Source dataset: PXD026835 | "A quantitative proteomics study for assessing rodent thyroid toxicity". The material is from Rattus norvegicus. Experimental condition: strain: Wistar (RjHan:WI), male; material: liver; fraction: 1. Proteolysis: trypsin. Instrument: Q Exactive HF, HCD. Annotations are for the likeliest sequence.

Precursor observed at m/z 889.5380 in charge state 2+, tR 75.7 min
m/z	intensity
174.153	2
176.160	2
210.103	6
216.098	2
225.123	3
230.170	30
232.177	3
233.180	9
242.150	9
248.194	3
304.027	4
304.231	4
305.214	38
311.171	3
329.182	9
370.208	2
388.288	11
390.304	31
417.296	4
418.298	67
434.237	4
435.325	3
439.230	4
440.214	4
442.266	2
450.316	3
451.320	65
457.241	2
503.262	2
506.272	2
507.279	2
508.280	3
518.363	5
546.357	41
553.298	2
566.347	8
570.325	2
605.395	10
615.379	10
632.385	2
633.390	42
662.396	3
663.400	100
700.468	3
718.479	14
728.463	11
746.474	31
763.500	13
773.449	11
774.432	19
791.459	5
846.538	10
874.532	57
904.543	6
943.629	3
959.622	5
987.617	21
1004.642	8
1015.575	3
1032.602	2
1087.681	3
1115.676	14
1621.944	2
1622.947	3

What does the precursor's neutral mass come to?
Result 1777.061 Da; calc: (m/z − 1.00728) × 2.

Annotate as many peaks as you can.
int(QS) = 216.10; int(LQ) = 242.15; intact tag = 305.21; int(QSL-H2O) = 311.17; int(QSL) = 329.18; int(QLQ) = 370.21; a1 = 390.30; b1 = 418.30; int(SLQL) = 442.27; y1 = 451.32; int(QSLQ) = 457.24; a2 = 518.36; b2 = 546.36; y2 = 566.35; a3 = 605.40; b3-H2O = 615.38; b3 = 633.39; y3 = 663.40; a4 = 718.48; b4-H2O = 728.46; b4 = 746.47; y4-H2O = 773.45; y4-NH3 = 774.43; y4 = 791.46; a5 = 846.54; b5 = 874.53; y5 = 904.54; a6 = 959.62; b6 = 987.62; y6-NH3 = 1015.58; y6 = 1032.60; a7 = 1087.68; b7 = 1115.68

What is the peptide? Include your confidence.
(+304.21)-LQSLQLQPDK(+304.21)
Posterior probability: 0.99

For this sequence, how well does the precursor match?
Using the theoretical m/z of 889.5370, one obtains an error of +1.1 ppm.

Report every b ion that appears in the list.
b1, b2, b3, b4, b5, b6 and b7.

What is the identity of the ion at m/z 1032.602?
The identity of the m/z 1032.602 peak is y6: the last 6 residues (QLQPDK), charge 1+.

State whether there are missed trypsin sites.
Missed cleavages: none.